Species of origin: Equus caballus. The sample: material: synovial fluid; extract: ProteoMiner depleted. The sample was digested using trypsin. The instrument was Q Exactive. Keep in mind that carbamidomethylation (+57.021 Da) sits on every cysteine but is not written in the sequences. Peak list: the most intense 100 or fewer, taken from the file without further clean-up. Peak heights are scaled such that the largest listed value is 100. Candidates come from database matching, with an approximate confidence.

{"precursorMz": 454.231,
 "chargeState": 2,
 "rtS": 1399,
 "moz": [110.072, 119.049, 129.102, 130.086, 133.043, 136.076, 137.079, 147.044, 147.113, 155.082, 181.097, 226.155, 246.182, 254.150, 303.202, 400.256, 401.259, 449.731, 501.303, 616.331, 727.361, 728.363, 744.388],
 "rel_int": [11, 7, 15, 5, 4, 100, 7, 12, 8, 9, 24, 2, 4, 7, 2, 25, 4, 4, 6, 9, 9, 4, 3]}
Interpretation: YQDTPGVK - 0.99
Chemical formula: C40H62N10O14; Calculated mass: 906.4447 Da; Matched intensity: 77%; Backbone bonds with an ion: 7 of 7; Neutral mass: 906.447 Da; Order not shown by the fragments: none
Annotation: 136.076 -> immonium Y, 400.256 -> y4, 129.102 -> y1-H2O, 727.361 -> y7-NH3, 155.082 -> int PG, 616.331 -> y6, 147.113 -> y1, 254.150 -> int PGV, 137.079 -> immonium Y iso1, 501.303 -> y5, 130.086 -> y1-NH3, 728.363 -> y7-NH3 iso1, 401.259 -> y4 iso1, 246.182 -> y2, 744.388 -> y7, 303.202 -> y3